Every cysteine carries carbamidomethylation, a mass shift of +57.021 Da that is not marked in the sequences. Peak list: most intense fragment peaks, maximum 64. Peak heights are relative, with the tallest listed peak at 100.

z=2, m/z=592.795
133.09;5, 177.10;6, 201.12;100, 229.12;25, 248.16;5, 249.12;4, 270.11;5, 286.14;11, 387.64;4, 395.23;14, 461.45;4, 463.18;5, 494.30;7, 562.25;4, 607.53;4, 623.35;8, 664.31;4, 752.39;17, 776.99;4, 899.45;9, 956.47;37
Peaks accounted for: 248.16 (y2 +TK), 395.23 (y3 +F), 494.30 (y4 +V), 623.35 (y5 +E), 752.39 (y6 +E), 899.45 (y7 +F), 956.47 (y8 +G), 229.12 (b2 +DL), 286.14 (b3 +G), 562.25 (b5 +FE), 201.12 (a2), 249.12 (internal FT), 463.18 (internal GFEE)
Call: DLGFEEVFTK
How sure: 0.99
Theoretical neutral mass: 1183.5761 Da
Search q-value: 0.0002
Protein match: PDZ domain-containing protein (RvY_17890-1, A0A1D1W3S6)
Protein's organism: Ramazzottius varieornatus
Residues whose order the peaks leave open: D1-L2, T9-K10

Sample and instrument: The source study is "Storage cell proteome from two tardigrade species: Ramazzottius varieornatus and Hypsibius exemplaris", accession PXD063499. The study's record names Ramazzottius varieornatus and Hypsibius exemplaris. The enzyme used for digestion was trypsin. Fragmentation: HCD; instrument: Orbitrap Exploris 480.